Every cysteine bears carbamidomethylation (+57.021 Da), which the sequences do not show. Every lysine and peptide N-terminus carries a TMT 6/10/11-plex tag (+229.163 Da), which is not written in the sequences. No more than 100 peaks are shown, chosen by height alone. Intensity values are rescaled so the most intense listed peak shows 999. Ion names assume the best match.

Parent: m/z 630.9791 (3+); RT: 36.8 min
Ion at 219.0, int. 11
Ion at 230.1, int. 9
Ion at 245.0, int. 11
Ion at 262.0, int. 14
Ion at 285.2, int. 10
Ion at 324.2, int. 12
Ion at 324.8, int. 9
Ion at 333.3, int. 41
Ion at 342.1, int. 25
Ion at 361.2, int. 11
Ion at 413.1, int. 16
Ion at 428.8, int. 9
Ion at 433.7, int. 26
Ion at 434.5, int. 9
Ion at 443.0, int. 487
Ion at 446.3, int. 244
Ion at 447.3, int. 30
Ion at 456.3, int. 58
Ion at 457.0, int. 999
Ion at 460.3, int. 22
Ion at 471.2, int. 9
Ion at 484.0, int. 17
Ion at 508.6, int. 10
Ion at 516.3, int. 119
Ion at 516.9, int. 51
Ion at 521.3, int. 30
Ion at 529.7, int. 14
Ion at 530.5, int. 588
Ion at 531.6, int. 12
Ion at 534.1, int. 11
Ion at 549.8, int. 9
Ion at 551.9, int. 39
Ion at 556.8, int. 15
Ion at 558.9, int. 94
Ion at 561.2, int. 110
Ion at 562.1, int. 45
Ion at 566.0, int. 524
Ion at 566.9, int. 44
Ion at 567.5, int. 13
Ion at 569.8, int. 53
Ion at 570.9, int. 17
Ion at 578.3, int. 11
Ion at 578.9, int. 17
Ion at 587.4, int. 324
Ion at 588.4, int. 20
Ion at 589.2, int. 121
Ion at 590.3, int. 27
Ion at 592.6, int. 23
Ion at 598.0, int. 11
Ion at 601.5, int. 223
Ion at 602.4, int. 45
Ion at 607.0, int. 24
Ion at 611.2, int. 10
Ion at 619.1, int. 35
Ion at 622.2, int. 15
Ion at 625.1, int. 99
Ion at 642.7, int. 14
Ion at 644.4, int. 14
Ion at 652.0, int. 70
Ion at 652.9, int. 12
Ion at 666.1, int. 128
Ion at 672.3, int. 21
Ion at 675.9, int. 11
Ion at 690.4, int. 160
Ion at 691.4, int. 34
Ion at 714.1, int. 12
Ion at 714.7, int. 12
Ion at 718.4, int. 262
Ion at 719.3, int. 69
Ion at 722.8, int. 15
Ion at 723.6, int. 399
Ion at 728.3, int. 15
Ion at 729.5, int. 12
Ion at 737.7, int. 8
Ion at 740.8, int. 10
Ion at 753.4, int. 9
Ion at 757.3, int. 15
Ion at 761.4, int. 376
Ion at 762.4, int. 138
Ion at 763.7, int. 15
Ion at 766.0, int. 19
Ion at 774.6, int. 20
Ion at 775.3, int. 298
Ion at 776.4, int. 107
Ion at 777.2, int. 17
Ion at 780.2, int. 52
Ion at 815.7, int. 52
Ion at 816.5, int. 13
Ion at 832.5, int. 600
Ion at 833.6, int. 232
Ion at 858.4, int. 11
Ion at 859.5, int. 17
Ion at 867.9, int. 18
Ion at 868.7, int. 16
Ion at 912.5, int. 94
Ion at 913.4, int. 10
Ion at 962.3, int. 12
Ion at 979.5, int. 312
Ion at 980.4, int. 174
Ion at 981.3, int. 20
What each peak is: 446.3 -> y4, 690.4 -> y6, 761.4 -> y7, 832.5 -> y8, 979.5 -> y9, 558.9 -> y10^2, 587.4 -> y11^2, 652.0 -> y12^2, 460.3 -> b2, 589.2 -> b3, 718.4 -> b4, 775.3 -> b5, 912.5 -> b6, 457.0 -> b6^2, 530.5 -> b7^2, 566.0 -> b8^2, 601.5 -> b9^2, 666.1 -> b10^2, 723.6 -> b11^2, 672.3 -> y6-H2O, 521.3 -> b7-H2O^2, 561.2 -> y5 or a3, 625.1 -> prec-H2O^3, 447.3 -> y4 isotope, 590.3 -> b3 isotope, 691.4 -> y6 isotope, 719.3 -> b4 isotope, 762.4 -> y7 isotope, 776.4 -> b5 isotope, 833.6 -> y8 isotope, 913.4 -> b6 isotope, 980.4 -> y9 isotope
Assignment: MVEEGHFAAEDIASR 99%
Chemical formula: C78[13C]4H128N21[15N]O27S
Calculated monoisotopic mass: 1889.9145 Da
Share of listed intensity explained: 79%
Cleavages seen: 10 of 14

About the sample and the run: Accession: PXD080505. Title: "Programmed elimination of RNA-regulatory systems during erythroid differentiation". The study covers Homo sapiens and Mus musculus. The sample: material: sorted blood reticulocytes; method: TMT multiplexed, SPS-MS3 with FAIMS; fraction: BPRP fraction 06. The sample was digested using trypsin. Ions fragmented via CID. Fragment tolerance: 0.5 m/z.